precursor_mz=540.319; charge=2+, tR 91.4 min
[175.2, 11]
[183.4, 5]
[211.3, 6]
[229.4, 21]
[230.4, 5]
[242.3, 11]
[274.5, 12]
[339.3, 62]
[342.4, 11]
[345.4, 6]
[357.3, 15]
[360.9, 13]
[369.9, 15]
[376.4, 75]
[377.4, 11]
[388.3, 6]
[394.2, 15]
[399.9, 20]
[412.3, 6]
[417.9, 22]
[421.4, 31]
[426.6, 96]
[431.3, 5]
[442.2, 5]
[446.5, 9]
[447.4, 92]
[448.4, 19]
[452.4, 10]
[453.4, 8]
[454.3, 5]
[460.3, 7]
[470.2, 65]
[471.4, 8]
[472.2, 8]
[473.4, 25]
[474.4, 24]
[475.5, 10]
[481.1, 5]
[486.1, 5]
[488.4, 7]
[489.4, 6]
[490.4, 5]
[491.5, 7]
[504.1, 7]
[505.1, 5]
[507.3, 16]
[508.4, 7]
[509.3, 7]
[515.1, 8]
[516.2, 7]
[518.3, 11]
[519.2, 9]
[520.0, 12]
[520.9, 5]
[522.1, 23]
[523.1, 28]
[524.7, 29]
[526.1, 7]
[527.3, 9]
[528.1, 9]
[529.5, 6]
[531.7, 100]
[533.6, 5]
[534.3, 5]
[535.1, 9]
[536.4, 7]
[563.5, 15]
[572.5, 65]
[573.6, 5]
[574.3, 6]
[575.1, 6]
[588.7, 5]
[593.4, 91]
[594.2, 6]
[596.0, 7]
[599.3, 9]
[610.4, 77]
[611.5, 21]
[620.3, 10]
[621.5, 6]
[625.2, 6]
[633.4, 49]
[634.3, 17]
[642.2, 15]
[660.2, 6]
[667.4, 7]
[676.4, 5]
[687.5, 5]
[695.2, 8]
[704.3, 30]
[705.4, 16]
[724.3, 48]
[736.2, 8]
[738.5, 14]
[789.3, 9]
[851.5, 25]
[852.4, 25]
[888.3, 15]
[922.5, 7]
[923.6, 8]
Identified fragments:
ion	m/z
y1	376.4
y2	447.4
y3	610.4
y4	738.5
y4^2	369.9
y5	851.5
y5^2	426.6
b3	342.4
b4	470.2
b5	633.4
b6	704.3
b2-18	211.3
b4-18	452.4
b6-17	687.5
prec-18^2	531.7
y1 iso1	377.4
y2 iso1	448.4
b4 iso1	471.4
y3 iso1	611.5
b5 iso1	634.3
b6 iso1	705.4
Leading candidate: LDLQYAK(tmt) - strong
Mods: a TMT 6/10/11-plex tag on K7; Theoretical neutral mass: 1078.6226 Da; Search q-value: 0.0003; Protein match: Plectin (Plec, Q9QXS1); Location: 742-748; Observed mass: 1078.623 Da; Stretches of unproven order: L1-D2

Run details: Source organism: Mus musculus. Recorded for this sample: strain: C2C12; material: myoblast cells; treatment: APEX-galectin-1 proximity labeling; extract: streptavidin enrichment of biotinylated proteins. The proteins were cleaved with trypsin. Acquisition details: instrument Orbitrap Fusion, fragmentation CID. Fragment tolerance: 0.5 m/z.